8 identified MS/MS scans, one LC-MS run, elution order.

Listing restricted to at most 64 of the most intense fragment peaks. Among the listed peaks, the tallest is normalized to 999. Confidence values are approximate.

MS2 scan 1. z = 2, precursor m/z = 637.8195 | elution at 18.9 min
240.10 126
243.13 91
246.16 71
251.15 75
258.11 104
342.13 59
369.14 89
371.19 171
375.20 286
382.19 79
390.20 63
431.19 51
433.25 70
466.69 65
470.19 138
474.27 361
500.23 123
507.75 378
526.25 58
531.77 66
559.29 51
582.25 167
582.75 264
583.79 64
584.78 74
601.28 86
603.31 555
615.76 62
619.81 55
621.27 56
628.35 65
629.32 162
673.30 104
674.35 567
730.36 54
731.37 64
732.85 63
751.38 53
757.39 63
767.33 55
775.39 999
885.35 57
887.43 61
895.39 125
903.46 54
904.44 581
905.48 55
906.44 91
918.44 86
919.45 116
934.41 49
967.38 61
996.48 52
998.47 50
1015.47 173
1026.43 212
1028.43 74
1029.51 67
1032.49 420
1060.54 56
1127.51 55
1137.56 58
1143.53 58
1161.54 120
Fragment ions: 246.16: y2 | 375.20: y3 | 474.27: y4 | 603.31: y5 | 674.35: y6 | 775.39: y7 | 904.44: y8 | 1032.49: y9 | 1161.54: y10 | 243.13: b2 | 371.19: b3 | 500.23: b4 | 601.28: b5 | 757.39: y7-18 | 1015.47: y9-17 | 507.75: y9-18^2 | 1143.53: y10-18 | 240.10: int EQ-18 | 258.11: int EQ
Best hit: IEQETAEVEAR (prob. 99%)
Intensity explained: 60% | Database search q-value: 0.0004 | Stretches of unproven order: A10-R11

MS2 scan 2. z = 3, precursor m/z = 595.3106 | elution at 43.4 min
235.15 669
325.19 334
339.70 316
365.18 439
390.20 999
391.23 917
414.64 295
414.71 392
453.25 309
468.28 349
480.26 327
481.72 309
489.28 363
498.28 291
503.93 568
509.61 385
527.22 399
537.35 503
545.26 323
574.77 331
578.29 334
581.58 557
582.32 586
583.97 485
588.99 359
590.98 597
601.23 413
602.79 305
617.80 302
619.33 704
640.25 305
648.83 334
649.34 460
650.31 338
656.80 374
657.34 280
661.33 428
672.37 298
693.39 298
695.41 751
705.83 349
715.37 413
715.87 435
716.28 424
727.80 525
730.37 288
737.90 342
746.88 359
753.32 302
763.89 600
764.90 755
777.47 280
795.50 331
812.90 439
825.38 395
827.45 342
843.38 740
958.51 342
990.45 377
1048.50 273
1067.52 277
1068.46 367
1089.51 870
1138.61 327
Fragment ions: 390.20: y4 | 489.28: y5 | 843.38: y8 | 990.45: y9 | 1089.51: y10 | 545.26: y10^2 | 715.37: y13^2 | 763.89: y14^2 | 468.28: b4 | 582.32: b5 | 695.41: b6 | 825.38: y8-18 | 650.31: y12-17^2 | 339.70: b6-17^2 | 715.87: y13^2 13C
Best hit: KEPLNIVFC(+57.02)GHVDAGK (prob. 99%)
Intensity explained: 29% | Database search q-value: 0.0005 | Stretches of unproven order: K1-E2, C9-H11, D13-K16

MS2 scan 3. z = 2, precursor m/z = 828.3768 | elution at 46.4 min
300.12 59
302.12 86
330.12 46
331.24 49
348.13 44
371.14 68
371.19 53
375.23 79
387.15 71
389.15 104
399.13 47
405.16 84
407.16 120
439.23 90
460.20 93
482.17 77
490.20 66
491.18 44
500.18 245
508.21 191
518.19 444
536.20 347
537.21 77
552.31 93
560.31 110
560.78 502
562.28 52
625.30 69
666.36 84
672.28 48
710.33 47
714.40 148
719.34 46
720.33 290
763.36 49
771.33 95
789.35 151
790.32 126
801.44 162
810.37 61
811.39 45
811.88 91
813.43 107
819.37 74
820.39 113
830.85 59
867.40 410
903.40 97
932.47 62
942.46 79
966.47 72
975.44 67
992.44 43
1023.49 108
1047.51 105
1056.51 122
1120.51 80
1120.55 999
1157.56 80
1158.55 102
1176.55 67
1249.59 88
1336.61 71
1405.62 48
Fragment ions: 331.24: y3 | 560.31: y6 | 720.33: y7 | 867.40: y8 | 966.47: y9 | 1023.49: y10 | 1120.55: y11 | 560.78: y11^2 | 1249.59: y12 | 625.30: y12^2 | 1336.61: y13 | 719.34: y14^2 | 407.16: b4 | 536.20: b5 | 789.35: b8 | 710.33: y14-18^2 | 302.12: b3-18 | 389.15: b4-18 | 518.19: b5-18 | 771.33: b8-18 | 508.21: a5 | 819.37: precursor-18^2 | 405.16: int STSE
Best hit: MSTSEPGVFC(+57.02)GGDLAK (prob. 99%)
Intensity explained: 58% | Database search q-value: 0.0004 | Stretches of unproven order: M1-S2, G11-D13, L14-K16

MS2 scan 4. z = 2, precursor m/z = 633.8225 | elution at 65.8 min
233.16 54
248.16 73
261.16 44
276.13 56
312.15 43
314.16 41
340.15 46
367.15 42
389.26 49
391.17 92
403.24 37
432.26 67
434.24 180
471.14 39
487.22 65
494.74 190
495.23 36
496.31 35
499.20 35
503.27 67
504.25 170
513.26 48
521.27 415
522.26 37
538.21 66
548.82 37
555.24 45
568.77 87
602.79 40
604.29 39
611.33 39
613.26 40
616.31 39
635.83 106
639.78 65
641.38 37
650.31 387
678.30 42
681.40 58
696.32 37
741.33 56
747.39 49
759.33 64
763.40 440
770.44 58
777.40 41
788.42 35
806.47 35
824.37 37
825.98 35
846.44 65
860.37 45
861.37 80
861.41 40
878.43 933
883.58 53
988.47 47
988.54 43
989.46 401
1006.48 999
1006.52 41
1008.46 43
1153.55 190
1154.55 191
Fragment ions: 248.16: y2 | 434.24: y3 | 521.27: y4 | 650.31: y5 | 763.40: y6 | 878.43: y7 | 1006.48: y8 | 1153.55: y9 | 261.16: b2 | 504.25: b4 | 503.27: y4-18 | 861.41: y7-17 | 988.47: y8-18 | 989.46: y8-17 | 494.74: y8-18^2 | 495.23: y8-17^2 | 568.77: y9-17^2 | 487.22: b4-17 | 233.16: a2 | 276.13: int FQ | 1154.55: y9 13C
Best hit: LFQDLESWTK (prob. 99%)
Intensity explained: 71% | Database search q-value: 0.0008 | Stretches of unproven order: T9-K10

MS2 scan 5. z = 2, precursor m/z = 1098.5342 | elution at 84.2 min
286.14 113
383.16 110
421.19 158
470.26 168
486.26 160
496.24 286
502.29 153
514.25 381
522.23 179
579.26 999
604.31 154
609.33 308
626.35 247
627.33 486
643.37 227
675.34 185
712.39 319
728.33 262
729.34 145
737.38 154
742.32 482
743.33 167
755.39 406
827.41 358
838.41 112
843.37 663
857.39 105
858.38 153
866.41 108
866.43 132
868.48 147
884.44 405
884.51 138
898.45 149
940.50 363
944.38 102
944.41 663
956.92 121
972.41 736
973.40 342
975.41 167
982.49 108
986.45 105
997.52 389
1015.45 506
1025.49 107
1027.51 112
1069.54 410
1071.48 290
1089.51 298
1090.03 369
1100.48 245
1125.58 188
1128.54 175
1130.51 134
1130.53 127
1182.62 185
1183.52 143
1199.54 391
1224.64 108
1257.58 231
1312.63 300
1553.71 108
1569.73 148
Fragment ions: 421.19: y3 | 522.23: y4 | 579.26: y5 | 742.32: y6 | 843.37: y7 | 972.41: y8 | 1071.48: y9 | 1199.54: y10 | 1312.63: y11 | 1569.73: y13 | 898.45: y15^2 | 514.25: b5 | 627.33: b6 | 755.39: b7 | 884.44: b8 | 997.52: b9 | 1125.58: b10 | 1224.64: b11 | 1025.49: y18-17^2 | 383.16: b4-18 | 496.24: b5-18 | 609.33: b6-18 | 737.38: b7-18 | 866.43: b8-18 | 486.26: a5 | 470.26: int ELQV
Best hit: EAAEILQELQVETYGTMDR (prob. 99%)
Intensity explained: 51% | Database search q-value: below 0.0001 | Stretches of unproven order: E1-E4, M17-R19

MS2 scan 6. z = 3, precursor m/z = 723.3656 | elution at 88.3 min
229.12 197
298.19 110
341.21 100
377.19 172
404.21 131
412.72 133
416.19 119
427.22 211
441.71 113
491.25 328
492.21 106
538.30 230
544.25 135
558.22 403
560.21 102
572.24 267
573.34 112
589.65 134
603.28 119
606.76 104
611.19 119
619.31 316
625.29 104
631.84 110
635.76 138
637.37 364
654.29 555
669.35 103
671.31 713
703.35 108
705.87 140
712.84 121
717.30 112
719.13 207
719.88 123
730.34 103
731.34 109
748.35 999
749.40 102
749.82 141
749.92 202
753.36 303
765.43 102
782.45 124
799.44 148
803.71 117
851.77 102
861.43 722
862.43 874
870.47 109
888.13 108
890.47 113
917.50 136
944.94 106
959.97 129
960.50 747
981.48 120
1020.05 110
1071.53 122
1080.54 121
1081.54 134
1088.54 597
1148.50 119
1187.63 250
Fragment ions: 404.21: y3 | 491.25: y4 | 619.31: y5 | 748.35: y6 | 861.43: y7 | 960.50: y8 | 1088.54: y9 | 1187.63: y10 | 749.40: y13^2 | 229.12: b2 | 572.24: b5 | 671.31: b6 | 981.48: b9 | 1080.54: b10 | 730.34: y6-18 | 1071.53: y9-17 | 544.25: a5 | 538.30: int PNVVQ | 637.37: int PNVVQV | 654.29: int PDMVPN | 1081.54: b10 13C
Best hit: IDPDMVPNVVQVLEQSQEK (prob. 99%)
Intensity explained: 52% | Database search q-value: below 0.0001 | Stretches of unproven order: I1-D2, P3-M5, P7-V9, Q17-K19

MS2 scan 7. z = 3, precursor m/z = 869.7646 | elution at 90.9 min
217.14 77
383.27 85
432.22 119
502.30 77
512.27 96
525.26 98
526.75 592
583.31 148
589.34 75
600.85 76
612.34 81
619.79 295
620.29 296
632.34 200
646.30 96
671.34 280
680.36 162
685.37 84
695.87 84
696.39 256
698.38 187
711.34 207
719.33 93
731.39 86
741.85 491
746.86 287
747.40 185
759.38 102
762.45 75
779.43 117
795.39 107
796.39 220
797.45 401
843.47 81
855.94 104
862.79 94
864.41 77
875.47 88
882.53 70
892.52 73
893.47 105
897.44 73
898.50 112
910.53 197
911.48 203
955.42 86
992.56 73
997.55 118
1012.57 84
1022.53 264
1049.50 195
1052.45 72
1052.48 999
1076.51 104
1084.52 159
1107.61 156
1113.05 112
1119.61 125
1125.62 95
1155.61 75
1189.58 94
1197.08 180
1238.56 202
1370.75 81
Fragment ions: 632.34: y5 | 795.39: y6 | 955.42: y7 | 1052.48: y8 | 526.75: y8^2 | 1238.56: y9 | 619.79: y9^2 | 741.85: y11^2 | 1197.08: y20^2 | 512.27: b5 | 698.38: b7 | 797.45: b8 | 910.53: b9 | 997.55: b10 | 1125.62: b11 | 680.36: b7-18 | 779.43: b8-18 | 892.52: b9-18 | 1107.61: b11-18 | 882.53: a9 | 583.31: int PEASVV | 620.29: y9^2 13C
Best hit: TLPEASVVISQPFWPC(+57.02)YLDQTR (prob. 99%)
Intensity explained: 51% | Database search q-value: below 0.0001 | Stretches of unproven order: T1-L2, P3-A5, S6-V7, P12-F13, L18-R22

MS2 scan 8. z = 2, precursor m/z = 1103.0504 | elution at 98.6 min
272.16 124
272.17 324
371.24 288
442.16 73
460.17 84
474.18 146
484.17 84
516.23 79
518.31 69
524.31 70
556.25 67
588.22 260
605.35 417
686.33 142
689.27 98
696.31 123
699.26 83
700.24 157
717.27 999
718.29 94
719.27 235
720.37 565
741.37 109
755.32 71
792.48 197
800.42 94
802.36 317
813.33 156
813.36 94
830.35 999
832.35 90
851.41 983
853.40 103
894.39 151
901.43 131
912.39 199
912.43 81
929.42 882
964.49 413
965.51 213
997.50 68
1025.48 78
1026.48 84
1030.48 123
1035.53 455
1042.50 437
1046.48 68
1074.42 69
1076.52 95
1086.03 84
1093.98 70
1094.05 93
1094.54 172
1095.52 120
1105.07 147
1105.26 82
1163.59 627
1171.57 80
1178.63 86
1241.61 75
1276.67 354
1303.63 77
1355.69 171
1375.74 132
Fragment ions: 272.17: y2 | 371.24: y3 | 518.31: y4 | 605.35: y5 | 720.37: y6 | 851.41: y7 | 964.49: y8 | 1035.53: y9 | 1163.59: y10 | 1276.67: y11 | 1375.74: y12 | 460.17: b4 | 588.22: b5 | 717.27: b6 | 830.35: b7 | 929.42: b8 | 1042.50: b9 | 1241.61: b11 | 442.16: b4-18 | 699.26: b6-18 | 700.24: b6-17 | 813.33: b7-17 | 912.39: b8-17 | 1025.48: b9-17 | 689.27: a6 | 802.36: a7 | 901.43: a8 | 1094.05: precursor-18^2 | 1094.54: precursor-17^2 | 474.18: int ESEQ | 1026.48: b9-17 13C
Best hit: NESEQEIVIQAIMDSFVPR (prob. 99%)
Intensity explained: 74% | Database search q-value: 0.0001 | Stretches of unproven order: N1-E4, P18-R19

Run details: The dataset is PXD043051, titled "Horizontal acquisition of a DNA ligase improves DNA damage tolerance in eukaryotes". The sample derives from Adineta vaga. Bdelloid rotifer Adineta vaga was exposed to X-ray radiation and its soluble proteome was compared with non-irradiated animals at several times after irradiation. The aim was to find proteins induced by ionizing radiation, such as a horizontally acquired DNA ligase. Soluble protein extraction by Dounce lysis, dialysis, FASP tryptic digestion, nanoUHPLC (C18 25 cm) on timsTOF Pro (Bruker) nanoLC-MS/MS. The protein sample was treated with trypsin for digestion. The spectra were recorded on timsTOF Pro.